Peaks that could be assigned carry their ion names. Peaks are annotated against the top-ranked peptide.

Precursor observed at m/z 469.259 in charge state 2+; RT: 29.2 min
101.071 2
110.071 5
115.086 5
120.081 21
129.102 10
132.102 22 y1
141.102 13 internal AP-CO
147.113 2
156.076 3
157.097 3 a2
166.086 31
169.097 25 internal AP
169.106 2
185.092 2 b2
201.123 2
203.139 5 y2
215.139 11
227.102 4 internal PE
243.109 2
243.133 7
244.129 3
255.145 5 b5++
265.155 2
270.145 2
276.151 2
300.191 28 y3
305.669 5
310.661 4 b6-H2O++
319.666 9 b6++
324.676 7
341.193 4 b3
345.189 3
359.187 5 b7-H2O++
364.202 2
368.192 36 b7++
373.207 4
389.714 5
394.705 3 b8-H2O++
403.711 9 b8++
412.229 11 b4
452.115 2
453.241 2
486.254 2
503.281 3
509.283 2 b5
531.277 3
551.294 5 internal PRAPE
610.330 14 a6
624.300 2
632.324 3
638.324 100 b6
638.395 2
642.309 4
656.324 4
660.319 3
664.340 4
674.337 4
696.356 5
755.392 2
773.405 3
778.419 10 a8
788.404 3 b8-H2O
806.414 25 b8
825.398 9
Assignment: SPRAPEPAL
Confidence: high
Other possibilities: none close
Formula: C41H68N12O13 | Calculated mass: 936.5029 Da | Explained intensity: 64% | Cleavages seen: 7 of 8 | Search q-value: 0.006 | Protein's organism: Homo sapiens | Measured neutral mass: 936.503 Da | Stretches of unproven order: S1-P2

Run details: The sample derives from Homo sapiens. There was no protease digestion in this experiment. Instrument and fragmentation method: Q Exactive, HCD.